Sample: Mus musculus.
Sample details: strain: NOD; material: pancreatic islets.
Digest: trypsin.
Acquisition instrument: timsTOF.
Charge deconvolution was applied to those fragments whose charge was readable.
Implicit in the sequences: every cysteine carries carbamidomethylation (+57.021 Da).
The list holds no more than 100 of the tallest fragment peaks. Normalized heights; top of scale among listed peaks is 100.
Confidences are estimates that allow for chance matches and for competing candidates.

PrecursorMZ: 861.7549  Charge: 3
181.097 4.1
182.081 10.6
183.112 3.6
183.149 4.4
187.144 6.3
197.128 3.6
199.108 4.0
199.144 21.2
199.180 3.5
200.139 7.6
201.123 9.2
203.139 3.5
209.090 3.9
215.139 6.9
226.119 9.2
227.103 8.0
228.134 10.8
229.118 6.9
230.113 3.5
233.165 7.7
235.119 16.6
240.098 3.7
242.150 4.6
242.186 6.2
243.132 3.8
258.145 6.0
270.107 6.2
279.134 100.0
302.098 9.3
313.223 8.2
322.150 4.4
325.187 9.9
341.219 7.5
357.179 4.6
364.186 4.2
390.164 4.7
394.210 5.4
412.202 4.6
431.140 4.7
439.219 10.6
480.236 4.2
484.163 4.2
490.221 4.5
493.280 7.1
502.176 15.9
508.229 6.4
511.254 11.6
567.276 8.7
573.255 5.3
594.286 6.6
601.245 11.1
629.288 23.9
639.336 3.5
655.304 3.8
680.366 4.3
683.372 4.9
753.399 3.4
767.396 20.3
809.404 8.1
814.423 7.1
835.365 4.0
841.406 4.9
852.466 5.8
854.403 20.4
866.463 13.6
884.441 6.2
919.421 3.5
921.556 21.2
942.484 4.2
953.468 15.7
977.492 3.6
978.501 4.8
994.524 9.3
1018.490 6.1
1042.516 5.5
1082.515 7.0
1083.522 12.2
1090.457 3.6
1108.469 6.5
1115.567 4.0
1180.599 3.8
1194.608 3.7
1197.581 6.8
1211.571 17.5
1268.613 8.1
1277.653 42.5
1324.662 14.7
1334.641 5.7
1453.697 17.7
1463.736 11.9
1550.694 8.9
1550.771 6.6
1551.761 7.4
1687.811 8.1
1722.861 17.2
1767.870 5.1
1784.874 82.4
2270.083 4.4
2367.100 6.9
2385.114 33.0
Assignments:
* 439.219 = y3
* 567.276 = y4
* 680.366 = y5
* 767.396 = y6
* 866.463 = y7
* 994.524 = y8
* 1180.599 = y9
* 1277.653 = y10
* 639.336 = y10²⁺
* 1463.736 = y11
* 1550.771 = y12
* 1687.811 = y13
* 1784.874 = y14
* 942.484 = y15²⁺
* 1042.516 = y17²⁺
* 2270.083 = y19
* 2385.114 = y20
* 199.144 = b2
* 629.288 = b6
* 258.145 = y2-H2O
* 977.492 = y8-NH3
* 1767.870 = y14-NH3
* 884.441 = y14-NH3²⁺
* 2367.100 = y20-H2O
* 302.098 = int. N[Deamidated]GE
* 322.150 = int. PHS
* 412.202 = int. PWQ
* 431.140 = int. N[Deamidated]GEE
* 508.229 = int. PHSW
Proposed peptide: VVN[Deamidated]GEEAVPHSWPWQVSLQYEK
Probability: 0.95
Competing matches: none close
Chemical formula: C119H171N29O36
Precursor error: -0.5 ppm
Share of listed intensity explained: 37%
Cleavages seen: 17 of 21
Source protein: Chymotrypsin-like elastase family member 3B (Cela3b, Q9CQ52)
Position in protein: 28-49